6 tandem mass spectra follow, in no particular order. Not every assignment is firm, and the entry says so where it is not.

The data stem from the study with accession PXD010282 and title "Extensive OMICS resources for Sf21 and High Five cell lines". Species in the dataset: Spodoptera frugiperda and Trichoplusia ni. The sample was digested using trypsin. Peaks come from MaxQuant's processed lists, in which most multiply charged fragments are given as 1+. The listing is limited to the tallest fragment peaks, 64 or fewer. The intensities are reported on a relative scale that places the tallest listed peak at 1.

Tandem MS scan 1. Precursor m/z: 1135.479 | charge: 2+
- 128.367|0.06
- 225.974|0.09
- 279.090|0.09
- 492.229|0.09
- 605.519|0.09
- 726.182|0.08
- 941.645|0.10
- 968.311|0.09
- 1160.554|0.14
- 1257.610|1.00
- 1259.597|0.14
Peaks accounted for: 492.229 y4 | 1160.554 y11 | 1257.610 y12 +P
Sequence: C[+57.0215]TLTSC[+57.0215]EC[+57.0215]PPGWTGAVC[+57.0215]ANK selected as M+1
Probability correct: 0.60

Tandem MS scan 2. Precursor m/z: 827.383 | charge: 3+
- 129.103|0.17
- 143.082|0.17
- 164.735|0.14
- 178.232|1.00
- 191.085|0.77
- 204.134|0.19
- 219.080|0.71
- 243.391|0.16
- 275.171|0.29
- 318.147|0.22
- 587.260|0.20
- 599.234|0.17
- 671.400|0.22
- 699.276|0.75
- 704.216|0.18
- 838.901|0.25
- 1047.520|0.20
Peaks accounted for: 204.134 y2 +GK | 275.171 y3 +A | 671.400 y7 | 1047.520 y10 +SC[+57.0215]E | 838.901 y16^2+ | 219.080 b2 +SM | 318.147 b3 +V | 129.103 y1-H2O | 191.085 a2
Sequence: SMVAGLEN[+0.9840]GGEKEESC[+57.0215]EPLSVAGK selected as M+1
Probability correct: 0.90

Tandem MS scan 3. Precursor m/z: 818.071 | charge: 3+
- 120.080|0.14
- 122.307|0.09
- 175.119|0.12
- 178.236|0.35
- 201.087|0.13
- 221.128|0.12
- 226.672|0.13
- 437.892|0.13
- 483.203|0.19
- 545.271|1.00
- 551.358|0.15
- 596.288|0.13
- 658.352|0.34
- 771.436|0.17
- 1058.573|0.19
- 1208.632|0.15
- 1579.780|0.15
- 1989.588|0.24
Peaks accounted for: 175.119 y1 +R | 545.271 y5 | 658.352 y6 +I | 771.436 y7 +I | 201.087 b2 +EA | 120.080 immonium F
Sequence: EAIEQNLFDPATGM[+15.9949]FIIPGTDR selected as M+1
Probability correct: 0.55

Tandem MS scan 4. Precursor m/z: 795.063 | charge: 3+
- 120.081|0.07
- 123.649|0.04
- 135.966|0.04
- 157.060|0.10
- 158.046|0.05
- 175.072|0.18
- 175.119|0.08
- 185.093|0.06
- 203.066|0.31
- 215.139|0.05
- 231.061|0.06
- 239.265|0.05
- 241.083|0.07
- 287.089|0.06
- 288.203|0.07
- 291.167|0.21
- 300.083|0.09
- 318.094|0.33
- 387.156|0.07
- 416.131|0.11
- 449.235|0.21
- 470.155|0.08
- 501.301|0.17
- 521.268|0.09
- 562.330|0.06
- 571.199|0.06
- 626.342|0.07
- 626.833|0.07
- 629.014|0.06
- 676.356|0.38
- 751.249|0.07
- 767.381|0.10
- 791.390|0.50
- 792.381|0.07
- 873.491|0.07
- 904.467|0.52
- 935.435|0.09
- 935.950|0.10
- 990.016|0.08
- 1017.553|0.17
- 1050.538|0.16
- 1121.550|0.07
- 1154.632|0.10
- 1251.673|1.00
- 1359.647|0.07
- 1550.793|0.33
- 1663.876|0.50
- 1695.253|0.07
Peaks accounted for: 291.167 y3 +GSK | 449.235 y5 +GT | 562.330 y6 +L | 676.356 y7 +N | 791.390 y8 +N[+0.9840] | 904.467 y9 +L | 1017.553 y10 +I | 1154.632 y11 +H | 1251.673 y12 +P | 626.342 y12^2+ | 1550.793 y15 +NNA | 1663.876 y16 +L | 990.016 y19^2+ +TTL | 203.066 b2 +SD | 318.094 b3 +D | 767.381 y15-NH3^2+ | 300.083 b3-H2O | 175.072 a2 | 215.139 internal TL | 231.061 internal DD
Sequence: SDDSTTLLNNAPHILN[+0.9840]NLGTGSK
Probability correct: 0.90
Not ruled out: SDDSTTLLNNAPHILNN[+0.9840]LGTGSK, 0.10

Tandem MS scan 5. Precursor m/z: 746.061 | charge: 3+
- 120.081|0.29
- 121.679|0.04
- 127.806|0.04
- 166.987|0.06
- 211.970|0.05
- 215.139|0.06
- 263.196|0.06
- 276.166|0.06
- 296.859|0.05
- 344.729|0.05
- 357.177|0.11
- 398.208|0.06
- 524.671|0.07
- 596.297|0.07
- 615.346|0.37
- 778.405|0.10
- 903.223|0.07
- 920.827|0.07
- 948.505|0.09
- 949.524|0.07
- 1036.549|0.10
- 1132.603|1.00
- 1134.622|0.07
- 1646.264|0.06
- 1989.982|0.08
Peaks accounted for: 276.166 y2 +TR | 615.346 y5 +PLE | 778.405 y6 +Y | 948.505 y8 +GL | 1132.603 y10 +PS | 357.177 b3 +EIN | 215.139 a2 | 120.081 immonium F
Sequence: EINIASVATGFPSGLYPLETR selected as M+1
Probability correct: 0.90

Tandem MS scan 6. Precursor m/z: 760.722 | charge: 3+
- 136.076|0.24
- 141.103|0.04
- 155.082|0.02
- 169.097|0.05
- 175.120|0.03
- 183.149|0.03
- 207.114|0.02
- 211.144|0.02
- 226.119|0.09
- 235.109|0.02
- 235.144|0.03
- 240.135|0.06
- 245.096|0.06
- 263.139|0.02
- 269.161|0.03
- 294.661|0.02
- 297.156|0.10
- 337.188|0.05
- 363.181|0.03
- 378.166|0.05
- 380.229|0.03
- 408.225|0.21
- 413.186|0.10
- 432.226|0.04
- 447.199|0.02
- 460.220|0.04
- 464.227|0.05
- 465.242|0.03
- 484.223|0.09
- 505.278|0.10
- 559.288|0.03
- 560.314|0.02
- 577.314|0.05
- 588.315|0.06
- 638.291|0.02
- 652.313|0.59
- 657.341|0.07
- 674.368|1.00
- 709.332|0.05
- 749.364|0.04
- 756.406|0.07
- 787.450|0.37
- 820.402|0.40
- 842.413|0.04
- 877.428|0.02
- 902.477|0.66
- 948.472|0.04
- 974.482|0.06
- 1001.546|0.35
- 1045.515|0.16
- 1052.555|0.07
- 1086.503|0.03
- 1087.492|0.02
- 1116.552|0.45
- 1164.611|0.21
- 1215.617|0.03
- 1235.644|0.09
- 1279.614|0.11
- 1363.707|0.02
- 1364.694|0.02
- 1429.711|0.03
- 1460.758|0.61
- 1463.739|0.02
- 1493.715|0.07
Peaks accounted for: 175.120 y1 +R | 363.181 y3 +GM | 464.227 y4 +T | 577.314 y5 +L | 674.368 y6 +P | 787.450 y7 +I | 902.477 y8 +D | 1001.546 y9 +V | 1164.611 y10 +Y | 1235.644 y11 +A | 1363.707 y13 +GA | 1460.758 y14 +P | 169.097 b2 +PA | 337.188 b4 +PA | 408.225 b5 +A | 505.278 b6 +P | 652.313 b7 +M[+15.9949] | 749.364 b8 +P | 820.402 b9 +A | 974.482 b11 +PG | 1045.515 b12 +A | 1116.552 b13 +A | 1279.614 b14 +Y | 1493.715 b16 +VD | 447.199 y4-NH3 | 657.341 y6-NH3 | 588.315 b7-CH4SO | 756.406 b9-CH4SO | 1052.555 b13-CH4SO | 1215.617 b14-CH4SO | 1429.711 b16-CH4SO | 141.103 a2 | 380.229 a5 | 155.082 internal PG | 183.149 internal IP-CO | 207.114 internal AY-CO | 211.144 internal IP | 226.119 internal APG | 235.109 internal AY | 235.144 internal YV-CO | 240.135 internal APA | 245.096 internal PM[+15.9949] | 263.139 internal YV | 297.156 internal APGA | 378.166 internal YVD | 413.186 internal APM[+15.9949]P | 460.220 internal PGAAY | 484.223 internal PAAPM[+15.9949] | 559.288 internal PGAAYV | 136.076 immonium Y
Sequence: PAPAAPM[+15.9949]PAPGAAYVDIPLTGMR
Probability correct: 0.90